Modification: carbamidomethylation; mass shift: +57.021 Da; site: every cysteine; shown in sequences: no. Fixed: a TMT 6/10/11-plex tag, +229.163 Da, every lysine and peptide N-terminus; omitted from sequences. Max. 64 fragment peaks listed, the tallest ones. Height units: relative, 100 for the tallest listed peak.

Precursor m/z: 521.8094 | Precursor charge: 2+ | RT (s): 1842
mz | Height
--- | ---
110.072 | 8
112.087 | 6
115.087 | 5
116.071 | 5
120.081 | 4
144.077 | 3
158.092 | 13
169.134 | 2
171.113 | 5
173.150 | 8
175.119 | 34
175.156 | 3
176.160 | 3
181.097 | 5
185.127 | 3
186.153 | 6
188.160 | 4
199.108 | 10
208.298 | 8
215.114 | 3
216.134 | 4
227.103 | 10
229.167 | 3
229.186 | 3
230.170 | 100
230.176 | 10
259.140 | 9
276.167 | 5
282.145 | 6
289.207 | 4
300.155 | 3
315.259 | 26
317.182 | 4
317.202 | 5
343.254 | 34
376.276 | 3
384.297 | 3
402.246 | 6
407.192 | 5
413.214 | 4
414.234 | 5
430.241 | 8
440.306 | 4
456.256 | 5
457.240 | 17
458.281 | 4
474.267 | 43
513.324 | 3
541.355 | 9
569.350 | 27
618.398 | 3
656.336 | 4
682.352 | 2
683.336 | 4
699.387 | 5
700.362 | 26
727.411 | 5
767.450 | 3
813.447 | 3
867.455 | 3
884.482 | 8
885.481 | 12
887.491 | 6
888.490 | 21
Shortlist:
1. LPEPTTR (90%)
Modified residues: only the fixed ones
Formula: C43[13C]4H80N11[15N]O14
Calculated mass: 1041.6021 Da
Source protein: Ribosome biogenesis regulatory protein homolog (RRS1, Q15050)
Residues: 92-98
Taxon: Homo sapiens
Stretches of unproven order: P4-T5
Labelled peaks: 175.119 = y1, 276.167 = y2, 474.267 = y4, 700.362 = y6, 343.254 = b1, 440.306 = b2, 569.350 = b3, 767.450 = b5, 158.092 = y1-17, 259.140 = y2-17, 456.256 = y4-18, 457.240 = y4-17, 682.352 = y6-18, 683.336 = y6-17, 315.259 = a1, 541.355 = a3, 171.113 = int PT-28, 181.097 = int PT-18, 199.108 = int PT, 227.103 = int PE, 282.145 = int PTT-18, 300.155 = int PTT, 112.087 = imm R-17, 230.170 = whole tag

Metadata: Species sampled: Homo sapiens. Protease for the digest: trypsin. These are HCD spectra acquired on Q Exactive HF.